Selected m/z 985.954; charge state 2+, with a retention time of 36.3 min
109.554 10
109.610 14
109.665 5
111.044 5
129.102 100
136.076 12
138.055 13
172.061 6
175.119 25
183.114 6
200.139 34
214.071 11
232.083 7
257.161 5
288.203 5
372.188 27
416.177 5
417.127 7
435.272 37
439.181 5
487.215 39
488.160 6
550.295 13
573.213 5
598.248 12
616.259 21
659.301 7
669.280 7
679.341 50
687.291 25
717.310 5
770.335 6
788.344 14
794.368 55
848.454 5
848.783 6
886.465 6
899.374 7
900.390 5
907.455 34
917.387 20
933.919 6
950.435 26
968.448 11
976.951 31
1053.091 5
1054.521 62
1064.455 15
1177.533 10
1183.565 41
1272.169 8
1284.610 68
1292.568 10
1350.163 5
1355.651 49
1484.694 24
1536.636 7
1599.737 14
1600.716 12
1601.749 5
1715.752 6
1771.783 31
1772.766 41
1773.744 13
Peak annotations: y1 (175.119) | b2-NH3 (183.114) | b2 (200.139) | b3 (257.161) | y2 (288.203) | b4 (372.188) | internal KGDD (416.177) | internal GDDE (417.127) | y3 (435.272) | b5 (487.215) | y4 (550.295) | b6-H2O (598.248) | b6 (616.259) | a7 (659.301) | b7-H2O (669.280) | y5 (679.341) | b7 (687.291) | b8-H2O (770.335) | b8 (788.344) | y6 (794.368) | b9-H2O (899.374) | y7 (907.455) | b9 (917.387) | y16++ (950.435) | parent-H2O++ (976.951) | y8 (1054.521) | b10 (1064.455) | b11 (1177.533) | y9 (1183.565) | y10 (1284.610) | b12 (1292.568) | y11 (1355.651) | y12 (1484.694) | b14 (1536.636) | y15 (1771.783)
Interpretation: AKGDDEATEFIDEDFLR [firm, 99%]
Elemental formula: C85H127N21O33 | Monoisotopic mass: 1969.8905 Da | Matched intensity: 70% | From protein: Lysine--tRNA ligase (lysS, F0RBA9) | Location: 440-456 | Organism: Cellulophaga lytica | Observed mass: 1969.893 Da | Termini: one end was not made by the enzyme | Stretches of unproven order: none

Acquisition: The study's record names Cellulophaga lytica and Pseudosulfitobacter pseudonitzschiae. Sample details: material: cells from agar colonies; medium: RMAR agar (1.2% agar). The peptides come from proteins digested with trypsin. Tandem mass spectra were obtained on Orbitrap Exploris 480 by means of HCD fragmentation.